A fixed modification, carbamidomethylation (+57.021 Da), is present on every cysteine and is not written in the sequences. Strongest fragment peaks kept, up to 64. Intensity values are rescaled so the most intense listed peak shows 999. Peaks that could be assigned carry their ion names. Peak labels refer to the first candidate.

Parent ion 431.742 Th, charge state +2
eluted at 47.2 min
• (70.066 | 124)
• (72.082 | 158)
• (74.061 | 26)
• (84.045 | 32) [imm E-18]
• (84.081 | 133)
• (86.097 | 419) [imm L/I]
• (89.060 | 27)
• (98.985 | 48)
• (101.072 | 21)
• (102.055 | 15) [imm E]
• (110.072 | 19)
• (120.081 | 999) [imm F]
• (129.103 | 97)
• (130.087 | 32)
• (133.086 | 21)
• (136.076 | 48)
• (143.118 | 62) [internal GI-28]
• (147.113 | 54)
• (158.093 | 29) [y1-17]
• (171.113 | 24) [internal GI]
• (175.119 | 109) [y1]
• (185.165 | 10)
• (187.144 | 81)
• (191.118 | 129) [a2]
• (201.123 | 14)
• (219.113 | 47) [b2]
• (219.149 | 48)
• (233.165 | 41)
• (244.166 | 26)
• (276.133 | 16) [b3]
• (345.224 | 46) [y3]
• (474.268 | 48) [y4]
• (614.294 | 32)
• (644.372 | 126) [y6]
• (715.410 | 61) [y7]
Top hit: FAGIEGLR, confident, 99%
Formula: C39H63N11O11
Cleavages seen: 6 of 7
Observed mass: 861.469 Da
Order not fixed by the main ion series: G6-L7

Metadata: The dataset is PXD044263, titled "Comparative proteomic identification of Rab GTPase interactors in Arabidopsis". The sample originates from Arabidopsis thaliana. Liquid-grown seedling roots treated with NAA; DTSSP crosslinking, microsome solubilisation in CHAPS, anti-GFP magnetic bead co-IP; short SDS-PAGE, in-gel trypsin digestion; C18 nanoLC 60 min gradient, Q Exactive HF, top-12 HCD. Sample details: strain: Col-0; material: roots; treatment: naphthyl acetic acid; dose: 5 µM; time: 3 days after treatment (17 days growth); medium: 0.3x Murashige and Skoog, 1% sucrose, liquid; extract: anti-GFP co-immunoprecipitation of crosslinked microsomes. The peptides result from digestion with trypsin.